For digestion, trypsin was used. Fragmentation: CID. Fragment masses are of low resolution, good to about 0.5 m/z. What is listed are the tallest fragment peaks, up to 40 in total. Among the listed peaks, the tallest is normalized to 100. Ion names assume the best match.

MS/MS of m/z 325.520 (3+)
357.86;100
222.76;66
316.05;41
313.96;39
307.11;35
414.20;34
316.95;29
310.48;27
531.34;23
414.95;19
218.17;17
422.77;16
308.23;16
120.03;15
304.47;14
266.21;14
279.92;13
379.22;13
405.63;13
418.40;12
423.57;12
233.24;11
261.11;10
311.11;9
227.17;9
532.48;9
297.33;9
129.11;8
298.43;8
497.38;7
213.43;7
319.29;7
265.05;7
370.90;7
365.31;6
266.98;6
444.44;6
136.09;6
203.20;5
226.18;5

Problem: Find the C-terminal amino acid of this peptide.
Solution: K, lysine.

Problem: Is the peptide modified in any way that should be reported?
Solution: Modifications to report: none.

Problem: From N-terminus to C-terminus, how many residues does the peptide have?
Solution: Peptide length = 8 residues.

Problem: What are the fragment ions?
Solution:
ion	m/z
y(2)	218.17
y(4)	444.44
y(4)++	222.76
y(5)++	279.92
y(6)++	357.86
y(7)++	414.20
b(2)	261.11
b(4)	531.34
b(4)++	266.21
b(6)++	379.22
y(1)-H2O	129.11
immonium F	120.03
b(4) isotope	532.48

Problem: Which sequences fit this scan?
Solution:
* FLRNPEAK [0.99]

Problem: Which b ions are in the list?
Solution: b2, b4 and b6.

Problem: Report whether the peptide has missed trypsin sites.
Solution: Yes: after R3 (1 in all).